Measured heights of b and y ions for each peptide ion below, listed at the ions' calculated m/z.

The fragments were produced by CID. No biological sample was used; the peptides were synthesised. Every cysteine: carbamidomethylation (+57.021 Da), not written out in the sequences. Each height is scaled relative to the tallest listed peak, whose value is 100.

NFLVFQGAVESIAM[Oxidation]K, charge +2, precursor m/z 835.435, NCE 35
m/z=262.119 | rel=7 | id=b2+
m/z=294.148 | rel=3 | id=y2+
m/z=365.185 | rel=13 | id=y3+
m/z=375.203 | rel=43 | id=b3+
m/z=397.210 | rel=4 | id=y7++
m/z=432.728 | rel=1 | id=y8++
m/z=461.239 | rel=1 | id=y9++
m/z=474.271 | rel=27 | id=b4+
m/z=478.269 | rel=11 | id=y4+
m/z=565.301 | rel=34 | id=y5+
m/z=598.803 | rel=5 | id=y11++
m/z=621.340 | rel=13 | id=b5+
m/z=648.337 | rel=5 | id=y12++
m/z=694.344 | rel=40 | id=y6+
m/z=704.879 | rel=29 | id=y13++
m/z=749.398 | rel=14 | id=b6+
m/z=778.413 | rel=7 | id=y14++
m/z=793.412 | rel=23 | id=y7+
m/z=806.420 | rel=28 | id=b7+
m/z=864.450 | rel=15 | id=y8+
m/z=877.457 | rel=10 | id=b8+
m/z=921.471 | rel=63 | id=y9+
m/z=976.525 | rel=22 | id=b9+
m/z=1049.530 | rel=26 | id=y10+
m/z=1105.568 | rel=30 | id=b10+
m/z=1192.600 | rel=12 | id=b11+
m/z=1196.598 | rel=100 | id=y11+
m/z=1295.666 | rel=27 | id=y12+
m/z=1305.684 | rel=6 | id=b12+
m/z=1376.721 | rel=4 | id=b13+
m/z=1408.750 | rel=7 | id=y13+
m/z=1523.756 | rel=9 | id=b14+

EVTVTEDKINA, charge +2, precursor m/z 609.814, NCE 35
m/z=204.098 | rel=13 | id=y2+
m/z=229.118 | rel=7 | id=b2+
m/z=317.182 | rel=2 | id=y3+
m/z=330.166 | rel=6 | id=b3+
m/z=395.701 | rel=1 | id=y7++
m/z=429.234 | rel=9 | id=b4+
m/z=445.277 | rel=6 | id=y4+
m/z=451.727 | rel=3 | id=b8++
m/z=495.759 | rel=14 | id=y9++
m/z=508.269 | rel=3 | id=b9++
m/z=530.282 | rel=9 | id=b5+
m/z=560.304 | rel=18 | id=y5+
m/z=565.290 | rel=28 | id=b10++
m/z=659.325 | rel=4 | id=b6+
m/z=689.346 | rel=29 | id=y6+
m/z=774.352 | rel=8 | id=b7+
m/z=790.394 | rel=100 | id=y7+
m/z=889.463 | rel=15 | id=y8+
m/z=902.447 | rel=9 | id=b8+
m/z=990.510 | rel=29 | id=y9+
m/z=1015.531 | rel=52 | id=b9+

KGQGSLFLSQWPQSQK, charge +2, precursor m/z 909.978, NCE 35
m/z=314.182 | rel=1 | id=b3+
m/z=362.203 | rel=8 | id=y3+
m/z=416.240 | rel=2 | id=b8++
m/z=458.236 | rel=5 | id=b5+
m/z=490.262 | rel=4 | id=y4+
m/z=494.746 | rel=2 | id=y8++
m/z=551.288 | rel=4 | id=y9++
m/z=571.320 | rel=10 | id=b6+
m/z=587.315 | rel=82 | id=y5+
m/z=616.825 | rel=5 | id=b11++
m/z=624.822 | rel=2 | id=y10++
m/z=665.351 | rel=3 | id=b12++
m/z=681.364 | rel=4 | id=y11++
m/z=718.388 | rel=19 | id=b7+
m/z=724.880 | rel=2 | id=y12++
m/z=729.380 | rel=5 | id=b13++
m/z=753.391 | rel=4 | id=y13++
m/z=772.896 | rel=5 | id=b14++
m/z=773.394 | rel=50 | id=y6+
m/z=817.420 | rel=8 | id=y14++
m/z=831.472 | rel=44 | id=b8+
m/z=836.926 | rel=26 | id=b15++
m/z=845.931 | rel=100 | id=y15++
m/z=901.453 | rel=56 | id=y7+
m/z=918.504 | rel=7 | id=b9+
m/z=988.485 | rel=62 | id=y8+
m/z=1046.563 | rel=30 | id=b10+
m/z=1101.569 | rel=36 | id=y9+
m/z=1232.642 | rel=96 | id=b11+
m/z=1248.637 | rel=37 | id=y10+
m/z=1329.695 | rel=4 | id=b12+
m/z=1361.721 | rel=11 | id=y11+
m/z=1448.753 | rel=4 | id=y12+
m/z=1457.754 | rel=12 | id=b13+
m/z=1505.775 | rel=8 | id=y13+
m/z=1544.786 | rel=9 | id=b14+
m/z=1633.833 | rel=1 | id=y14+
m/z=1672.844 | rel=7 | id=b15+
m/z=1690.855 | rel=4 | id=y15+

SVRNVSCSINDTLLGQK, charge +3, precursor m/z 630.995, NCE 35
m/z=275.171 | rel=1 | id=y2+
m/z=330.208 | rel=1 | id=y6++
m/z=332.193 | rel=23 | id=y3+
m/z=343.209 | rel=5 | id=b3+
m/z=387.721 | rel=2 | id=y7++
m/z=402.195 | rel=5 | id=b7++
m/z=445.277 | rel=31 | id=y4+
m/z=445.711 | rel=21 | id=b8++
m/z=457.252 | rel=2 | id=b4+
m/z=501.285 | rel=7 | id=y9++
m/z=502.253 | rel=57 | id=b9++
m/z=544.801 | rel=4 | id=y10++
m/z=556.320 | rel=9 | id=b5+
m/z=558.361 | rel=13 | id=y5+
m/z=559.275 | rel=25 | id=b10++
m/z=616.788 | rel=39 | id=b11++
m/z=624.816 | rel=3 | id=y11++
m/z=643.352 | rel=8 | id=b6+
m/z=659.409 | rel=31 | id=y6+
m/z=667.312 | rel=12 | id=b12++
m/z=668.332 | rel=10 | id=y12++
m/z=717.867 | rel=1 | id=y13++
m/z=723.854 | rel=20 | id=b13++
m/z=774.436 | rel=27 | id=y7+
m/z=780.396 | rel=17 | id=b14++
m/z=803.383 | rel=9 | id=b7+
m/z=808.907 | rel=8 | id=b15++
m/z=852.939 | rel=2 | id=y15++
m/z=872.936 | rel=28 | id=b16++
m/z=888.479 | rel=100 | id=y8+
m/z=890.415 | rel=23 | id=b8+
m/z=1001.563 | rel=6 | id=y9+
m/z=1003.499 | rel=11 | id=b9+
m/z=1088.595 | rel=4 | id=y10+

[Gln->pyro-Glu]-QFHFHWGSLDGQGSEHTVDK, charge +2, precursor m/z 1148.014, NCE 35
m/z=396.167 | rel=16 | id=b3+
m/z=462.256 | rel=5 | id=y4+
m/z=543.235 | rel=19 | id=b4+
m/z=599.315 | rel=8 | id=y5+
m/z=648.283 | rel=1 | id=b11++
m/z=680.294 | rel=35 | id=b5+
m/z=686.821 | rel=1 | id=y13++
m/z=712.313 | rel=1 | id=b12++
m/z=728.357 | rel=4 | id=y6+
m/z=740.823 | rel=1 | id=b13++
m/z=784.339 | rel=1 | id=b14++
m/z=808.371 | rel=3 | id=y15++
m/z=815.389 | rel=3 | id=y7+
m/z=848.861 | rel=10 | id=b15++
m/z=866.373 | rel=92 | id=b6+
m/z=872.411 | rel=11 | id=y8+
m/z=876.900 | rel=8 | id=y16++
m/z=917.390 | rel=13 | id=b16++
m/z=923.395 | rel=17 | id=b7+
m/z=950.435 | rel=12 | id=y17++
m/z=967.914 | rel=10 | id=b17++
m/z=1000.469 | rel=3 | id=y9+
m/z=1010.427 | rel=7 | id=b8+
m/z=1017.448 | rel=20 | id=b18++
m/z=1018.964 | rel=6 | id=y18++
m/z=1057.491 | rel=95 | id=y10+
m/z=1074.962 | rel=79 | id=b19++
m/z=1092.498 | rel=2 | id=y19++
m/z=1123.511 | rel=6 | id=b9+
m/z=1172.518 | rel=9 | id=y11+
m/z=1238.538 | rel=100 | id=b10+
m/z=1285.602 | rel=6 | id=y12+
m/z=1295.559 | rel=4 | id=b11+
m/z=1372.634 | rel=8 | id=y13+
m/z=1423.618 | rel=14 | id=b12+
m/z=1429.655 | rel=38 | id=y14+
m/z=1480.639 | rel=4 | id=b13+
m/z=1567.671 | rel=3 | id=b14+
m/z=1615.735 | rel=29 | id=y15+
m/z=1696.714 | rel=15 | id=b15+
m/z=1752.794 | rel=12 | id=y16+
m/z=1833.773 | rel=7 | id=b16+
m/z=1899.862 | rel=2 | id=y17+

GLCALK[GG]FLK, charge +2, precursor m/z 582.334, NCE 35
m/z=171.113 | rel=1 | id=b2+
m/z=260.197 | rel=6 | id=y2+
m/z=331.143 | rel=12 | id=b3+
m/z=402.181 | rel=8 | id=b4+
m/z=407.265 | rel=27 | id=y3+
m/z=497.281 | rel=100 | id=y7++
m/z=515.265 | rel=14 | id=b5+
m/z=553.823 | rel=11 | id=y8++
m/z=649.403 | rel=39 | id=y4+
m/z=757.403 | rel=20 | id=b6+
m/z=762.487 | rel=28 | id=y5+
m/z=833.524 | rel=35 | id=y6+
m/z=904.471 | rel=8 | id=b7+
m/z=993.555 | rel=16 | id=y7+
m/z=1017.555 | rel=32 | id=b8+

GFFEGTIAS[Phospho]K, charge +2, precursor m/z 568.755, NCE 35
m/z=205.097 | rel=14 | id=b2+
m/z=300.144 | rel=1 | id=y5++
m/z=314.111 | rel=16 | id=y2+
m/z=328.654 | rel=3 | id=y6++
m/z=352.166 | rel=28 | id=b3+
m/z=385.148 | rel=13 | id=y3+
m/z=393.176 | rel=2 | id=y7++
m/z=466.710 | rel=95 | id=y8++
m/z=481.208 | rel=38 | id=b4+
m/z=498.232 | rel=14 | id=y4+
m/z=538.230 | rel=12 | id=b5+
m/z=540.244 | rel=100 | id=y9++
m/z=599.280 | rel=14 | id=y5+
m/z=639.277 | rel=10 | id=b6+
m/z=656.302 | rel=70 | id=y6+
m/z=752.361 | rel=7 | id=b7+
m/z=785.344 | rel=32 | id=y7+
m/z=823.398 | rel=13 | id=b8+
m/z=932.412 | rel=56 | id=y8+
m/z=990.397 | rel=4 | id=b9+

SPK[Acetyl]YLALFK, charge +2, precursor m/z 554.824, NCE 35
m/z=185.092 | rel=5 | id=b2+
m/z=294.181 | rel=17 | id=y2+
m/z=355.198 | rel=32 | id=b3+
m/z=407.265 | rel=15 | id=y3+
m/z=408.237 | rel=2 | id=b7++
m/z=462.781 | rel=64 | id=y7++
m/z=478.302 | rel=28 | id=y4+
m/z=481.771 | rel=1 | id=b8++
m/z=511.308 | rel=100 | id=y8++
m/z=518.261 | rel=18 | id=b4+
m/z=591.386 | rel=31 | id=y5+
m/z=631.345 | rel=11 | id=b5+
m/z=702.382 | rel=14 | id=b6+
m/z=754.450 | rel=81 | id=y6+
m/z=815.466 | rel=14 | id=b7+
m/z=924.555 | rel=33 | id=y7+
m/z=962.535 | rel=15 | id=b8+
m/z=1021.608 | rel=1 | id=y8+

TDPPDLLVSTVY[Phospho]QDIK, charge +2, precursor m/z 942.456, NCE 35
m/z=639.298 | rel=4 | id=b6+
m/z=679.852 | rel=2 | id=y11++
m/z=737.365 | rel=2 | id=y12++
m/z=746.312 | rel=6 | id=y5+
m/z=752.383 | rel=5 | id=b7+
m/z=785.892 | rel=1 | id=y13++
m/z=834.418 | rel=100 | id=y14++
m/z=845.380 | rel=3 | id=y6+
m/z=851.451 | rel=13 | id=b8+
m/z=891.932 | rel=3 | id=y15++
m/z=1033.460 | rel=14 | id=y8+
m/z=1039.531 | rel=2 | id=b10+
m/z=1132.529 | rel=7 | id=y9+
m/z=1138.599 | rel=3 | id=b11+
m/z=1245.613 | rel=5 | id=y10+
m/z=1358.697 | rel=2 | id=y11+
m/z=1381.629 | rel=1 | id=b12+
m/z=1570.776 | rel=1 | id=y13+
m/z=1624.714 | rel=2 | id=b14+
m/z=1737.798 | rel=2 | id=b15+

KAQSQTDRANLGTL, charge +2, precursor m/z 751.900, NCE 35
m/z=290.171 | rel=3 | id=y3+
m/z=328.198 | rel=3 | id=b3+
m/z=380.185 | rel=2 | id=b7++
m/z=403.255 | rel=6 | id=y4+
m/z=415.230 | rel=4 | id=b4+
m/z=458.236 | rel=2 | id=b8++
m/z=480.759 | rel=1 | id=y9++
m/z=493.754 | rel=4 | id=b9++
m/z=517.298 | rel=3 | id=y5+
m/z=543.289 | rel=6 | id=b5+
m/z=550.776 | rel=24 | id=b10++
m/z=588.335 | rel=6 | id=y6+
m/z=607.318 | rel=76 | id=b11++
m/z=635.829 | rel=25 | id=b12++
m/z=644.336 | rel=9 | id=b6+
m/z=652.334 | rel=6 | id=y12++
m/z=686.352 | rel=100 | id=b13++
m/z=687.852 | rel=28 | id=y13++
m/z=744.436 | rel=23 | id=y7+
m/z=759.363 | rel=16 | id=b7+
m/z=859.463 | rel=20 | id=y8+
m/z=915.464 | rel=11 | id=b8+
m/z=960.511 | rel=23 | id=y9+
m/z=986.501 | rel=12 | id=b9+
m/z=1088.569 | rel=12 | id=y10+
m/z=1100.544 | rel=16 | id=b10+
m/z=1175.601 | rel=29 | id=y11+
m/z=1213.628 | rel=3 | id=b11+
m/z=1270.650 | rel=3 | id=b12+
m/z=1303.660 | rel=10 | id=y12+
m/z=1374.697 | rel=22 | id=y13+

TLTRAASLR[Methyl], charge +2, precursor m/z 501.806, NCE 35
m/z=189.135 | rel=62 | id=y1+
m/z=215.139 | rel=17 | id=b2+
m/z=230.648 | rel=1 | id=y4++
m/z=272.166 | rel=2 | id=b5++
m/z=302.219 | rel=8 | id=y2+
m/z=316.187 | rel=4 | id=b3+
m/z=344.217 | rel=10 | id=y6++
m/z=389.251 | rel=17 | id=y3+
m/z=394.741 | rel=17 | id=y7++
m/z=407.743 | rel=1 | id=b8++
m/z=451.283 | rel=14 | id=y8++
m/z=460.288 | rel=35 | id=y4+
m/z=472.288 | rel=27 | id=b4+
m/z=531.325 | rel=75 | id=y5+
m/z=543.325 | rel=6 | id=b5+
m/z=614.362 | rel=16 | id=b6+
m/z=687.426 | rel=1 | id=y6+
m/z=701.394 | rel=23 | id=b7+
m/z=788.474 | rel=5 | id=y7+
m/z=814.478 | rel=100 | id=b8+